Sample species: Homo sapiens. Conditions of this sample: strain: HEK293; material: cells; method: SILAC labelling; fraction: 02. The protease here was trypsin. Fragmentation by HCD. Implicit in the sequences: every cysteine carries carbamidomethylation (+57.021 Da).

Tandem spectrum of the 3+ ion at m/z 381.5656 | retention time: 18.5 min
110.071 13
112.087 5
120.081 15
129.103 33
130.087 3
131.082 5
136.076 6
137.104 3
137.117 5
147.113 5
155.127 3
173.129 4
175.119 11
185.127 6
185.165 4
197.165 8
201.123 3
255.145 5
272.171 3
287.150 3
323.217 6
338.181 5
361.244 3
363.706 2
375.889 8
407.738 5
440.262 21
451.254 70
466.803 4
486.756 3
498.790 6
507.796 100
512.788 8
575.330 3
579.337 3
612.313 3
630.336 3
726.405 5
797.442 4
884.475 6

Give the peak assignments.
| m/z | ion |
|---|---|
| 175.119 | y1+ +R |
| 272.171 | y2+ +P |
| 440.262 | y4+ +PA |
| 407.738 | y7++ +AFR |
| 451.254 | y8++ +S |
| 507.796 | y9++ +L |
| 255.145 | y2-NH3+ |
| 579.337 | y5-NH3+ |
| 726.405 | y6-NH3+ |
| 363.706 | y6-NH3++ |
| 797.442 | y7-NH3+ |
| 884.475 | y8-NH3+ |
| 498.790 | y9-H2O++ |
| 375.889 | prec-NH3+++ |
| 173.129 | internal-LS-CO |
| 201.123 | internal-LS |
| 112.087 | imm(R-NH3) |
| 120.081 | imm(F) |

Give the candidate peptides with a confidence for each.
#1 KLSAFRPAPR (secure, 99%)

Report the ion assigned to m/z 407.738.
The ion observed at m/z 407.738 is y7++. It represents the last 7 residues (AFRPAPR), charge 2+.

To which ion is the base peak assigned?
The peak at m/z 507.796 comes from y9++, that is, the last 9 residues (LSAFRPAPR), charge 2+.

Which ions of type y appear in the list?
y1, y2, y4, y7, y8 and y9.

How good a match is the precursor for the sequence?
Error in ppm: +2.6 (calculated m/z 381.5646).